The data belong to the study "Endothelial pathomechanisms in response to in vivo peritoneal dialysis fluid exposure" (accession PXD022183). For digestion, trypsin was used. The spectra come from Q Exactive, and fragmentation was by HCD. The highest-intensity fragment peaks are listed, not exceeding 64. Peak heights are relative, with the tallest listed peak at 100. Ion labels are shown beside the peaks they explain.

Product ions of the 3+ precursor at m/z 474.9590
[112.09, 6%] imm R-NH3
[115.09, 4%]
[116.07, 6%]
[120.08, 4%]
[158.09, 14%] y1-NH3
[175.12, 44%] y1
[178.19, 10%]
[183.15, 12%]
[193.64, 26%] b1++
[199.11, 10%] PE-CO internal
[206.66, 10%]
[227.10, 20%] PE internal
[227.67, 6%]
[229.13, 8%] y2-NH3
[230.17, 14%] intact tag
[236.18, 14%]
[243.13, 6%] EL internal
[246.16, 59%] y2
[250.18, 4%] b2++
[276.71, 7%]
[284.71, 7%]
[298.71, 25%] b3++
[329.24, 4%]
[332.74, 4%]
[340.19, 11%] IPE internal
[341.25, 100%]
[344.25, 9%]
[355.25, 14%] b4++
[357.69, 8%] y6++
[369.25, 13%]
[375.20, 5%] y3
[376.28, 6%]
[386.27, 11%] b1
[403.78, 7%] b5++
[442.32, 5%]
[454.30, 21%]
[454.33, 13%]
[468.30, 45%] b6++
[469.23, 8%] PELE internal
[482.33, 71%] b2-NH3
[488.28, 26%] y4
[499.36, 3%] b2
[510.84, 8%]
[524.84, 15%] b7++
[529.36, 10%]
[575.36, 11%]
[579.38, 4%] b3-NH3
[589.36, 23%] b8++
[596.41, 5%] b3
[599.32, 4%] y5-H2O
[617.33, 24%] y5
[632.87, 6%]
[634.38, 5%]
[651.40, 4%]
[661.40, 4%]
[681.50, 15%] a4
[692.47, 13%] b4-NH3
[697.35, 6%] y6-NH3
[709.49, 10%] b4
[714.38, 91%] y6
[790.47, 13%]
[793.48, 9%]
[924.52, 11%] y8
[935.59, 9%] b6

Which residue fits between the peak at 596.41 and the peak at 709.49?
The separation is 113.08, consistent with leucine or isoleucine (L/I) at residue mass 113.08.

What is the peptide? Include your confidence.
[TMT6plex]-RIPIPELEAR
Chance of being right: 99%